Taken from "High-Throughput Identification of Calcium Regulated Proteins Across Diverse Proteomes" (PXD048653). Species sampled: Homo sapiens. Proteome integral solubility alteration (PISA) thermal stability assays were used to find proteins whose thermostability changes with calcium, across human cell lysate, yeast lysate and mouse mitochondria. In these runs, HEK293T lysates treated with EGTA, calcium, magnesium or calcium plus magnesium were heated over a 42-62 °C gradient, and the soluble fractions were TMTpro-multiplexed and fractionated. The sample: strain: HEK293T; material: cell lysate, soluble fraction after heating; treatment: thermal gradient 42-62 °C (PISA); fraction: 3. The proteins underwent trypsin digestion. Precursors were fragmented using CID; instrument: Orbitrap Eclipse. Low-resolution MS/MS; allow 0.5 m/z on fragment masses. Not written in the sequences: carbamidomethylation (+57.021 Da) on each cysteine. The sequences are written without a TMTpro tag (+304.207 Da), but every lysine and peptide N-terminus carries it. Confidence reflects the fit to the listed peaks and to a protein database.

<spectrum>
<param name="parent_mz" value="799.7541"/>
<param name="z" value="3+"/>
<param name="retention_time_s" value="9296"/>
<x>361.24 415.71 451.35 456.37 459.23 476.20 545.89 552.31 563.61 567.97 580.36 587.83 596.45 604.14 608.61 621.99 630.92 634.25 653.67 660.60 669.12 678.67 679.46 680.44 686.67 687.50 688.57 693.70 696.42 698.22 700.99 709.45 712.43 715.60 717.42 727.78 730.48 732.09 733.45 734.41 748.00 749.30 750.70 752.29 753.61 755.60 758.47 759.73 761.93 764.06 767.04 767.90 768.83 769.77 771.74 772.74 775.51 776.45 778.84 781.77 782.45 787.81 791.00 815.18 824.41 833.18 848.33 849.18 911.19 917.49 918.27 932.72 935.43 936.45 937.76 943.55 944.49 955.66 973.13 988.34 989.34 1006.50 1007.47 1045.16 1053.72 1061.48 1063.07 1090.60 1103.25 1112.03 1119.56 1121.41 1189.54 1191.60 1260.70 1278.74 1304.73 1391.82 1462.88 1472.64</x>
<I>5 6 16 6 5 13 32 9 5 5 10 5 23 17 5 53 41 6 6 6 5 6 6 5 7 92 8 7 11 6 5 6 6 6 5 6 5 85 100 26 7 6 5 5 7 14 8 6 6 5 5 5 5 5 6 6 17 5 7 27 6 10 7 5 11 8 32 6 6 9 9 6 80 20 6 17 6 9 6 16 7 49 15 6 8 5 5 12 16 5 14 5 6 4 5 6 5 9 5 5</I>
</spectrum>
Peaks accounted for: [(361.24, "y3"), (476.20, "y4"), (848.33, "y7"), (935.43, "y8"), (1006.50, "y9"), (1119.56, "y10"), (733.45, "b4"), (943.55, "b6"), (1090.60, "b7"), (545.89, "b7++"), (1191.60, "b8"), (596.45, "b8++"), (1278.74, "b9"), (1391.82, "b10"), (696.42, "b10++"), (1462.88, "b11"), (732.09, "b11++"), (1112.03, "b18++"), (1260.70, "b9-H2O"), (630.92, "b9-H2O++"), (687.50, "b10-H2O++"), (1103.25, "b18-H2O++"), (604.14, "y11++ or y5"), (775.51, "b12++ or y14-H2O++"), (833.18, "b13++ or y15++"), (734.41, "b4 isotope"), (849.18, "y7 isotope"), (936.45, "y8 isotope"), (944.49, "b6 isotope"), (1007.47, "y9 isotope")]
Matches:
1) SEIVPLFTSLASDEQDSVR - 99%
PTMs: only the fixed ones; Elemental formula: C98[13C]7H170N24[15N]2O37; Monoisotopic mass: 2396.2396 Da; Precursor mass error: +0.4 ppm; Matched intensity: 59%; Order not shown by the fragments: S1-V4, P5-L6, D13-Q15, S17-V18